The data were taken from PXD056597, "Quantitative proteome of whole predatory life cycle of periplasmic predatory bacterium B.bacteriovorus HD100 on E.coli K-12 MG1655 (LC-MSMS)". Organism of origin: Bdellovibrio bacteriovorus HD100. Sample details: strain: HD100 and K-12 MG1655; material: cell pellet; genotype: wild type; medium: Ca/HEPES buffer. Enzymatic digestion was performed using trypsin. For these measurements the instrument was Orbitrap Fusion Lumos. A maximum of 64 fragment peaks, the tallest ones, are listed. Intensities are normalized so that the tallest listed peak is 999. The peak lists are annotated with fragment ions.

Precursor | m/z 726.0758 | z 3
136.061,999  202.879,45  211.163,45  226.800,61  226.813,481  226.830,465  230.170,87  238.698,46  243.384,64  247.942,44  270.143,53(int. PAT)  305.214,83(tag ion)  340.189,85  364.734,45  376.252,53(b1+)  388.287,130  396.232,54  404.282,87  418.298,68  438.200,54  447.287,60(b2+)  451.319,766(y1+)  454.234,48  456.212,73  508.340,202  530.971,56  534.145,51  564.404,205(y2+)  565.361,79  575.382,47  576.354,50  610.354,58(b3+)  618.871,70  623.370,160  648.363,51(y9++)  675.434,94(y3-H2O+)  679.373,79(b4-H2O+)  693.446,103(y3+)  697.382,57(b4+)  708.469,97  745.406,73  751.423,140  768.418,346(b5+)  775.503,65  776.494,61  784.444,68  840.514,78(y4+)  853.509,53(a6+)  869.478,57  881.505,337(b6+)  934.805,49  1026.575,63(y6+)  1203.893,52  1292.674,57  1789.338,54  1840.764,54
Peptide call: [+304.2071]-AAYSALPATGEFEIK[+304.2071]
Confidence: confident
Molecular formula: C88[13C]14H160N18[15N]4O29
Theoretical neutral mass: 2175.2073 Da
Error: -0.8 ppm
Matched intensity: 36%
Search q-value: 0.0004
From protein: Putative membrane protein (yvqG, Q6MHB4)
Protein positions: 176-190
Neutral mass: 2175.206 Da
Order not shown by the fragments: P7-T9, G10-E11